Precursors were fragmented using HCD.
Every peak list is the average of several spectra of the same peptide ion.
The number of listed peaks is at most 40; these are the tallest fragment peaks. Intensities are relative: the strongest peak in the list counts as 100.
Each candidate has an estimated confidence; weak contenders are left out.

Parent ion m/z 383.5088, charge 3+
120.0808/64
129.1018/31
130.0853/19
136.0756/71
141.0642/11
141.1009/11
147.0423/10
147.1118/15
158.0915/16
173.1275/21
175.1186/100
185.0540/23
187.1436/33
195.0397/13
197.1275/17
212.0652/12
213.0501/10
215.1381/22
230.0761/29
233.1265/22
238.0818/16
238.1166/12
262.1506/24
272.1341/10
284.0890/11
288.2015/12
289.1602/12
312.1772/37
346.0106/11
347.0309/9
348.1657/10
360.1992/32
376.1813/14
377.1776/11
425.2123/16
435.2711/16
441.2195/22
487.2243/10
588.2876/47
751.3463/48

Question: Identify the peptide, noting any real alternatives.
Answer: DNAPYFEHR
Est. probability: 99%

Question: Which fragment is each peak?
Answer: immonium F at 120.0808; immonium Y at 136.0756; y_1-NH3 at 158.0915; y_1 at 175.1186; b_2-H2O at 212.0652; b_2-NH3 at 213.0501; b_2 at 230.0761; b_3-NH3 at 284.0890; y_2 at 312.1772; y_5^2+ at 376.1813; y_3 at 441.2195; y_4 at 588.2876; y_5 at 751.3463

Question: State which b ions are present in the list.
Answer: b2.